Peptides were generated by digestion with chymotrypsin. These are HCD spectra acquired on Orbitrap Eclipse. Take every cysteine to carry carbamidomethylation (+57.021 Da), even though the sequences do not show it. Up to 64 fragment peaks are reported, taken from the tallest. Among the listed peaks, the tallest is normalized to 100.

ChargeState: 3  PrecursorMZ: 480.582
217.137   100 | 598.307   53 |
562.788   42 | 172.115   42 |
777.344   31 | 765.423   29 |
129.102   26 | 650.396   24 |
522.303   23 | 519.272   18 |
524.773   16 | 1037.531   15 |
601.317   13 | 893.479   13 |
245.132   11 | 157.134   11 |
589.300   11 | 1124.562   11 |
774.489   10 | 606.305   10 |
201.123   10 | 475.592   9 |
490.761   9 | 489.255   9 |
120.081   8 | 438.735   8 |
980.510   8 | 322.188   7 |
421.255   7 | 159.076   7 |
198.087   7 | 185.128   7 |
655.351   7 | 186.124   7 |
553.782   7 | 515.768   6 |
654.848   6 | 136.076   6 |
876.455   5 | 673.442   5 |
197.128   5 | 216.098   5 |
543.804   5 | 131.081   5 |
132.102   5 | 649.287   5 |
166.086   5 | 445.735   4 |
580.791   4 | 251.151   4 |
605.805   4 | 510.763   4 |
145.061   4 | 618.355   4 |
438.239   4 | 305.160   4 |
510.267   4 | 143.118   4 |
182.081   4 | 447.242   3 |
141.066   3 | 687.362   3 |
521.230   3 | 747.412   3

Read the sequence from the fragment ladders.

With a charge of 3+, the precursor at m/z 480.582 amounts to 1438.724 Da as a neutral molecule.

y series | from C-terminus | start H2O + H+ (19.018):
y1 166.086: +147.068 = F
y2 322.188: +156.102 = R
y3 421.255: +99.067 = V
y4 522.303: +101.048 = T
y5 650.396: +128.093 = K
y6 765.423: +115.027 = D
y7 893.479: +128.056 = Q
y8 980.510: +87.031 = S
y9 1037.531: +57.021 = G
y10 1124.562: +87.031 = S
Remaining mass between the last y ion and MH+: 315.17 = unidentified residues

Reading, N- to C-terminus: [315.17]SGSQDKTVRF (unresolved stretches are given as masses).

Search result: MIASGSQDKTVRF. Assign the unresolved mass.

The gap of 315.17 is MIA, calculated 315.162.
The peptide's calculated mass is 1438.724 Da.

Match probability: 99%
Peak assignments: immonium F 120.081, internal-AS-CO 131.081, internal-AS-H2O 141.066, internal-SG 145.061, internal-IA-CO 157.134, internal-AS 159.076, y1 166.086, internal-IA 185.128, internal-SQ-H2O 198.087, internal-TV 201.123, internal-SQ 216.098, a2 217.137, b2 245.132, y2-NH3 305.160, y2 322.188, y3 421.255, y7-H2O²⁺ 438.239, y7-NH3²⁺ 438.735, y7²⁺ 447.242, y8²⁺ 490.761, y9-H2O²⁺ 510.267, y9-NH3²⁺ 510.763, y9²⁺ 519.272, y4 522.303, y10-H2O²⁺ 553.782, y10²⁺ 562.788, y11-H2O²⁺ 589.300, y11²⁺ 598.307, y5 650.396, y12²⁺ 654.848, y12²⁺ isotope 655.351, y6-H2O 747.412, y6 765.423, y7-NH3 876.455, y7 893.479, y8 980.510, y9 1037.531, y10 1124.562